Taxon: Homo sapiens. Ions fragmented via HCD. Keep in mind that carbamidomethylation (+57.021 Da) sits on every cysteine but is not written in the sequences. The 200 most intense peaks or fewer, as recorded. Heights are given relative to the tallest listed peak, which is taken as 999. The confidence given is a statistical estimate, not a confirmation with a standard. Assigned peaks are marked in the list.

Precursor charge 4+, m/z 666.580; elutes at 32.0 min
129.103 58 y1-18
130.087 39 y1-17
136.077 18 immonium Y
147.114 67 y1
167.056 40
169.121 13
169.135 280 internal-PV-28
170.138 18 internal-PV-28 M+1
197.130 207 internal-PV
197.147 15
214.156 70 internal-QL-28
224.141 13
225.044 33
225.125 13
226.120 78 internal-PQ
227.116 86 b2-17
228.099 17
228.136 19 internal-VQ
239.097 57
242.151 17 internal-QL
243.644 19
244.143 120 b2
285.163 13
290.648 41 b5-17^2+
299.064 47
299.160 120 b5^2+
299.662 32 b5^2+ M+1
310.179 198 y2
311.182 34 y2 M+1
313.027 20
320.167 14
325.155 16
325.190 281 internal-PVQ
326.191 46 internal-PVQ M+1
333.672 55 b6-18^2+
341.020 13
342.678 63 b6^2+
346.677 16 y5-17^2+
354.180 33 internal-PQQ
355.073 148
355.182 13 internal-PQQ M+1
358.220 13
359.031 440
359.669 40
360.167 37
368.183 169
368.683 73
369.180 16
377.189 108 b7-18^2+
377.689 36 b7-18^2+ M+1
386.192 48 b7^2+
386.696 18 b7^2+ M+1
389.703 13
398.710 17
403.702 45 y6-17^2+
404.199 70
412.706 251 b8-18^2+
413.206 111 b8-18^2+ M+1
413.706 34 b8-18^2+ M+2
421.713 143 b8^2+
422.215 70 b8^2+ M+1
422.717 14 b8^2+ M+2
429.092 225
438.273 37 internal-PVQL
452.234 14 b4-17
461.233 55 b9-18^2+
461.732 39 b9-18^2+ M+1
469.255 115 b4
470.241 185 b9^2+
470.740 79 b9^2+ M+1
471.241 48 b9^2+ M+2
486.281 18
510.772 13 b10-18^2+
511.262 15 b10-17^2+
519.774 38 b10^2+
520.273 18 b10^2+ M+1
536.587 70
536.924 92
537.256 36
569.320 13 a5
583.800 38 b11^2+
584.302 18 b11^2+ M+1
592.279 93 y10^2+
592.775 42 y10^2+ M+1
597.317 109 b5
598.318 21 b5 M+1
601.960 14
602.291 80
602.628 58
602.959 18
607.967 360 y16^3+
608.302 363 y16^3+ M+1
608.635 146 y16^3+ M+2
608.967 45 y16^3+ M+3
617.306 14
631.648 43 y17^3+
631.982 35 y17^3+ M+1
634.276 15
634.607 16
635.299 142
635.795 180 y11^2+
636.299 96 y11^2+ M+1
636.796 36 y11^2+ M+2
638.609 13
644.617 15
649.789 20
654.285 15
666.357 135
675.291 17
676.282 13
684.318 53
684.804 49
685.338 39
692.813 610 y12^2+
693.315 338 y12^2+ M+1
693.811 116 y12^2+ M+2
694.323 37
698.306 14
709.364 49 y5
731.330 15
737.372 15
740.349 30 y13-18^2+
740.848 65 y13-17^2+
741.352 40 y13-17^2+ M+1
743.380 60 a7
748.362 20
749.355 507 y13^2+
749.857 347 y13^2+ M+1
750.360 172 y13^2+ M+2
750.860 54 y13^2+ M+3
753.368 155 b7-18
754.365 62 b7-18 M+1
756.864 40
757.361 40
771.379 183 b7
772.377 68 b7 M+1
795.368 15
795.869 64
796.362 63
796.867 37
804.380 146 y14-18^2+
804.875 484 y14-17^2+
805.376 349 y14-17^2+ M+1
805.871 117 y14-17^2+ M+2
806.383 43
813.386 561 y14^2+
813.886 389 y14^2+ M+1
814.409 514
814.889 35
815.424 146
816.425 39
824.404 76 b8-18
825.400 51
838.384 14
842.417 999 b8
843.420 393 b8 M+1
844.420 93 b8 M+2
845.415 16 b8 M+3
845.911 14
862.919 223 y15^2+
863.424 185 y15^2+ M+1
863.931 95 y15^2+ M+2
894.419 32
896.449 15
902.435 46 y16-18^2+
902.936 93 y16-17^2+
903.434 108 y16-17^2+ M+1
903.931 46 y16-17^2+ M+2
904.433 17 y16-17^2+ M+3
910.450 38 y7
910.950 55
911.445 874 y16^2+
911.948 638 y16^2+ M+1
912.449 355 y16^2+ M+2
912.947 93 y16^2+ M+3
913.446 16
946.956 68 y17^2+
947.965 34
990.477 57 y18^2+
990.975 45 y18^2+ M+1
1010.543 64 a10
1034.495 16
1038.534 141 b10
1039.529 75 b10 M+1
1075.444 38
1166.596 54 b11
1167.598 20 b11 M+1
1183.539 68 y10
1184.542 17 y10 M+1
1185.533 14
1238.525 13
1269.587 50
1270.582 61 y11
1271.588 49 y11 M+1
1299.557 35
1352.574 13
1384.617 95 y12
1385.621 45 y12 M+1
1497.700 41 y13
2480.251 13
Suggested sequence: SRPQQSSAPVQLNSGSQ(deam)SNRNEYK
Conf.: moderate
Alternative assignments: SRPQQSSAPVQLNSGSQSN(deam)RNEYK (very low)
Taxon: Homo sapiens
Measured neutral mass: 2662.291 Da